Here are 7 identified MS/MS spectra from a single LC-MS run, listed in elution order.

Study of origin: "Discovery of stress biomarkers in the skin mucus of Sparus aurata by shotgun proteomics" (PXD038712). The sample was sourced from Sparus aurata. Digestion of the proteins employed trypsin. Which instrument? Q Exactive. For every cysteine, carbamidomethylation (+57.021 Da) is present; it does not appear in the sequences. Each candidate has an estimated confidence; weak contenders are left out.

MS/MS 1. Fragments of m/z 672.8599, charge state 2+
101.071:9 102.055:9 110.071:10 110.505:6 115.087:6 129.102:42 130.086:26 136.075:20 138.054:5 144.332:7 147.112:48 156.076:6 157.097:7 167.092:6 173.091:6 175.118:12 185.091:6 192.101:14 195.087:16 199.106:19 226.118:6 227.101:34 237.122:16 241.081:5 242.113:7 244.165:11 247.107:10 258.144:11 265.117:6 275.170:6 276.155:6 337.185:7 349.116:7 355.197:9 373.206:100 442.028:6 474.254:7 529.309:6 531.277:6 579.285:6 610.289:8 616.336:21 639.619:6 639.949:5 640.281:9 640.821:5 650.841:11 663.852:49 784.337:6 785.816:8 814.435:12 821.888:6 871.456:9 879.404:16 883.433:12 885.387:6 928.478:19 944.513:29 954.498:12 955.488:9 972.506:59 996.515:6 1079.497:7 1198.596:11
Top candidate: RLSATSPTGTPEK (prob. 0.99)
Matched intensity: 62%
Bonds covered: 7 of 12
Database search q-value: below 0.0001
From protein: Erythrocyte membrane protein band 4.1 like 1 (EPB41L1, A0A671Z3M3)
Taxon: Sparus aurata
Peak annotations: 102.06 is imm. E | 129.10 is y1-H2O | 130.09 is y1-NH3 | 147.11 is y1 | 157.10 is internal SP-CO | 173.09 is internal AT | 185.09 is internal SP | 199.11 is internal PT | 227.10 is internal PE | 258.14 is y2-H2O | 276.16 is y2 | 355.20 is y3-H2O | 373.21 is y3 | 474.25 is y4 | 529.31 is b5 | 531.28 is y5 | 616.34 is b6 | 663.85 is parent-H2O++ | 814.44 is b8 | 871.46 is b9 | 944.51 is a10 | 954.50 is b10-H2O | 955.49 is b10-NH3 | 972.51 is b10 | 1198.60 is b12

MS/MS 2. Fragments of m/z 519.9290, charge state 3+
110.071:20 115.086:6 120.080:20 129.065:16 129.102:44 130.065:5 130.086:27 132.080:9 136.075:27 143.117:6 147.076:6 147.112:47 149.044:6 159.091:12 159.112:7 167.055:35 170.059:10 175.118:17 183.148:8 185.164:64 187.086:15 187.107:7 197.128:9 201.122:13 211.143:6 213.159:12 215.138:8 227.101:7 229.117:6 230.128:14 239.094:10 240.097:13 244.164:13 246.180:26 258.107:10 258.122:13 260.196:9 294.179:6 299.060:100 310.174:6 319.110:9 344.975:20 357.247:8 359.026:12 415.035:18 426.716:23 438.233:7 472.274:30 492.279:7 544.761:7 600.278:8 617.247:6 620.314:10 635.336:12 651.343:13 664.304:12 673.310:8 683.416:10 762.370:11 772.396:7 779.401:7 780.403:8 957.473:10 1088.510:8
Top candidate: VIEQMGQHYPEVK (prob. 0.99)
Matched intensity: 38%
Bonds covered: 8 of 12
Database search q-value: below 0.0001
From protein: RNA helicase (DDX19B, A0A671WUS6)
Taxon: Sparus aurata
Peak annotations: 110.07 is imm. H | 129.10 is y1-H2O | 130.09 is y1-NH3 | 136.08 is imm. Y | 147.11 is y1 | 185.16 is a2 | 213.16 is b2 | 246.18 is y2 | 472.27 is y4 | 544.76 is y9++ | 600.28 is y10-NH3++ | 635.34 is y5 | 664.30 is y11-H2O++ | 673.31 is y11++ | 772.40 is y6 | 957.47 is y8 | 1088.51 is y9

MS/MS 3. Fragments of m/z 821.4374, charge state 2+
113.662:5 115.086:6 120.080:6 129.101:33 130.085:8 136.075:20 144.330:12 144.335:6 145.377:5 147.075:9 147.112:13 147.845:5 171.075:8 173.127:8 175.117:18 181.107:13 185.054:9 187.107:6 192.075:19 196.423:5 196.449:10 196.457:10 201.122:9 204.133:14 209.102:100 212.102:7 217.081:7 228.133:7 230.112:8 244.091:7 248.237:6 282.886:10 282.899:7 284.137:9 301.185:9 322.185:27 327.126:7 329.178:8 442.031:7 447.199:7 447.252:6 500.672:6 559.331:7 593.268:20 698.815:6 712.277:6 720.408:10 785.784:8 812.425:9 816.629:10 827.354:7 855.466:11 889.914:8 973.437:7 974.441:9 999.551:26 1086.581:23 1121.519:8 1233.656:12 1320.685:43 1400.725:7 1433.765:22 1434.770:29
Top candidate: AHISFSPTLEQQRK (prob. 0.99)
Matched intensity: 47%
Bonds covered: 7 of 13
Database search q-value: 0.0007
From protein: Inter-alpha-trypsin inhibitor heavy chain H3 (ITIH3, A0A671VBP1)
Taxon: Sparus aurata
Peak annotations: 120.08 is imm. F | 129.10 is y1-H2O | 130.09 is y1-NH3 | 147.11 is y1 | 181.11 is a2 | 209.10 is b2 | 322.19 is b3 | 559.33 is y4 | 812.43 is parent-H2O++ | 999.55 is y8 | 1086.58 is y9 | 1233.66 is y10 | 1320.69 is y11 | 1433.77 is y12 | 1434.77 is y12 13C

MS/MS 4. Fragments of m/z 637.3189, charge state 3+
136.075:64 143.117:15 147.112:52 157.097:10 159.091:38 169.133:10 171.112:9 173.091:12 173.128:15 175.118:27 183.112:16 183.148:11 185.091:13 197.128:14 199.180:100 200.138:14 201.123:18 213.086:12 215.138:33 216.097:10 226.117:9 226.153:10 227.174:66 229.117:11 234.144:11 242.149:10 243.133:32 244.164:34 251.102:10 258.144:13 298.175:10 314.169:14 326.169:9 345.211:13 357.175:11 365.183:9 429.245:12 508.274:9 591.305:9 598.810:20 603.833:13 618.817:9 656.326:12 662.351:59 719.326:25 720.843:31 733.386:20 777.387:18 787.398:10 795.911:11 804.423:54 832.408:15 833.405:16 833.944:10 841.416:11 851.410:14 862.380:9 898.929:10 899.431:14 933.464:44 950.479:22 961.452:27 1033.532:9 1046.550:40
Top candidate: LDQIEDAAGRVQEFYR (prob. 0.99)
Matched intensity: 20%
Bonds covered: 8 of 15
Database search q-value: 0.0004
From protein: Microtubule actin crosslinking factor 1 (MACF1, A0A671XC21)
Taxon: Sparus aurata
Peak annotations: 136.08 is imm. Y | 175.12 is y1 | 201.12 is a2 | 229.12 is b2 | 357.18 is b3 | 598.81 is y10++ | 656.33 is y11++ | 720.84 is y12++ | 777.39 is y13++ | 832.41 is y14-H2O++ | 841.42 is y6 | 898.93 is y15++ | 899.43 is y15++ 13C
Likely also present: LIIEAAPSLMSK (2+, m/z 636.87): 147.11 is y1 | 227.17 is b2 | 234.14 is y2 | 365.18 is y3 | 662.35 is y6 | 733.39 is y7 | 804.42 is y8 | 933.46 is y9 | 1046.55 is y10

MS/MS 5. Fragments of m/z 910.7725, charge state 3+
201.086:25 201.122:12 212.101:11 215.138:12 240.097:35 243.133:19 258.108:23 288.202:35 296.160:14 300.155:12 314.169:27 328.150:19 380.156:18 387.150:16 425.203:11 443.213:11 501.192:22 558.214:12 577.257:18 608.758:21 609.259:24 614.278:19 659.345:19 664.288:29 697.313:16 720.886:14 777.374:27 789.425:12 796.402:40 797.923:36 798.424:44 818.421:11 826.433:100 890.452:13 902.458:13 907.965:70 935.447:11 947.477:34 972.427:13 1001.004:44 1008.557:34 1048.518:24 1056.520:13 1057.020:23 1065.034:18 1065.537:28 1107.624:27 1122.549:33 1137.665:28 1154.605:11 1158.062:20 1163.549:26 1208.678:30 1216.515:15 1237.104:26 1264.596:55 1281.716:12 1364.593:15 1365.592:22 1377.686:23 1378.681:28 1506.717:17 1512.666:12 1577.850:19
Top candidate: EQGTADQWYGPGPSLRPQNVTSWR (prob. 0.90)
Matched intensity: 36%
Bonds covered: 10 of 23
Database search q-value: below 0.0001
From protein: Proline-rich coiled-coil 2A (prrc2a, A0A671WYK0)
Taxon: Sparus aurata
Peak annotations: 212.10 is internal GPG | 240.10 is b2-H2O | 258.11 is b2 | 720.89 is y12++ | 797.92 is y14++ | 798.42 is y14++ 13C | 826.43 is y15++ | 890.45 is y7 | 907.97 is y16++ | 1001.00 is y17++ | 1056.52 is y18-NH3++ | 1057.02 is y18-NH3++ 13C | 1065.03 is y18++ | 1065.54 is y18++ 13C | 1122.55 is y19++ | 1158.06 is y20++ | 1237.10 is y22++
Likely also present: QVQKPPMTMIPAQGSPLGQSPQLGLK (3+, m/z 911.16): 1137.67 is y11 | 1154.61 is b10 | 1281.72 is y13 | 1577.85 is y16

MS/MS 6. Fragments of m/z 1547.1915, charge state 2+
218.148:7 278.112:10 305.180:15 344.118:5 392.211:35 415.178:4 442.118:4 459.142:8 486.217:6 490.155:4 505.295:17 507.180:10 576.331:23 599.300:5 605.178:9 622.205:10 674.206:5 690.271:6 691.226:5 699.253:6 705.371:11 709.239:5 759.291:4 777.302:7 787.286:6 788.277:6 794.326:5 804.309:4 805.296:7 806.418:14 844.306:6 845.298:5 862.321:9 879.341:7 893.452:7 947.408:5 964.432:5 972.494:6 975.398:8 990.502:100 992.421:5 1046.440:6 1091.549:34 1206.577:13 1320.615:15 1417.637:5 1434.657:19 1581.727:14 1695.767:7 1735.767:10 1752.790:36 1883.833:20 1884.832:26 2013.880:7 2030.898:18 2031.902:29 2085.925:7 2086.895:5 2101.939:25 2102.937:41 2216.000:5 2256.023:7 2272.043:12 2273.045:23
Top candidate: YNNDDSLGIAFMGNFNNDTPSTEALSSAK (prob. 0.99)
Matched intensity: 89%
Bonds covered: 25 of 28
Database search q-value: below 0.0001
From protein: Peptidoglycan recognition protein 5 (pglyrp5, A0A671V1U8)
Taxon: Sparus aurata
Peak annotations: 218.15 is y2 | 278.11 is b2 | 305.18 is y3 | 344.12 is internal NND | 392.21 is y4 | 415.18 is internal PSTE | 459.14 is internal NNDD | 486.22 is internal PSTEA | 490.16 is b4-NH3 | 505.30 is y5 | 507.18 is b4 | 576.33 is y6 | 599.30 is internal PSTEAL | 605.18 is b5-NH3 | 622.21 is b5 | 691.23 is b6-H2O | 705.37 is y7 | 709.24 is b6 | 804.31 is b7-H2O | 805.30 is b7-NH3 | 806.42 is y8 | 862.32 is b8-NH3 | 879.34 is b8 | 893.45 is y9 | 964.43 is a9 | 972.49 is y10-H2O | 975.40 is b9-NH3 | 990.50 is y10 | 992.42 is b9 | 1046.44 is b10-NH3 | 1091.55 is y11 | 1206.58 is y12 | 1320.62 is y13 | 1417.64 is y14-NH3 | 1434.66 is y14 | 1581.73 is y15 | 1695.77 is y16 | 1735.77 is y17-NH3 | 1752.79 is y17 | 1883.83 is y18 | 1884.83 is y18 13C | 2013.88 is y19-NH3 | 2030.90 is y19 | 2031.90 is y19 13C | 2101.94 is y20 | 2102.94 is y20 13C | 2272.04 is y22 | 2273.05 is y22 13C

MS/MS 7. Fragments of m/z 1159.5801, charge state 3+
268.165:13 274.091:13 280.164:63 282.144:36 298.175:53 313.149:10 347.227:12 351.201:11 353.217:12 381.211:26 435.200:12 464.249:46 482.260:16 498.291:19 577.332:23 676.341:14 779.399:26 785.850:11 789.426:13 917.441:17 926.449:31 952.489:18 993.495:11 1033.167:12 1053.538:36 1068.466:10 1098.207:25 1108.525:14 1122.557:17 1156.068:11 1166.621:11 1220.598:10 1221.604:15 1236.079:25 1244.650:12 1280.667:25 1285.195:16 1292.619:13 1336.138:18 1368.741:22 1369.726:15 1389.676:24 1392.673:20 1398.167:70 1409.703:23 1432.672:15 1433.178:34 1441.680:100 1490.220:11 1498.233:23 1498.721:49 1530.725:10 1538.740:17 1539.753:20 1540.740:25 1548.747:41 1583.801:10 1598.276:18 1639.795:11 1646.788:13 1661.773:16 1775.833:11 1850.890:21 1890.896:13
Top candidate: [+42.0106]-AAPVTISPEEEEELREAFSKIDVDNNGFISK (prob. 0.90)
Matched intensity: 55%
Bonds covered: 14 of 30
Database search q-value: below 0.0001
From protein: Lymphocyte cytosolic protein 1 (L-plastin) (LCP1, A0A671TQQ4)
Taxon: Sparus aurata
Peak annotations: 268.17 is internal APV | 280.16 is internal PVT-H2O | 282.14 is b3 | 298.18 is internal PVT | 347.23 is y3 | 353.22 is a4 | 381.21 is b4 | 464.25 is b5-H2O | 482.26 is b5 | 498.29 is internal PVTIS | 577.33 is b6-H2O | 779.40 is y7 | 993.50 is y9 | 1098.21 is y29+++ | 1108.53 is y10 | 1156.07 is y20++ | 1220.60 is y21++ | 1221.60 is y11 | 1398.17 is y24++ | 1432.67 is y25-H2O++ | 1433.18 is y25-NH3++ | 1441.68 is y25++ | 1498.23 is y26++ | 1539.75 is y27-H2O++ | 1548.75 is y27++ | 1583.80 is y14 | 1598.28 is y28++ | 1646.79 is y29++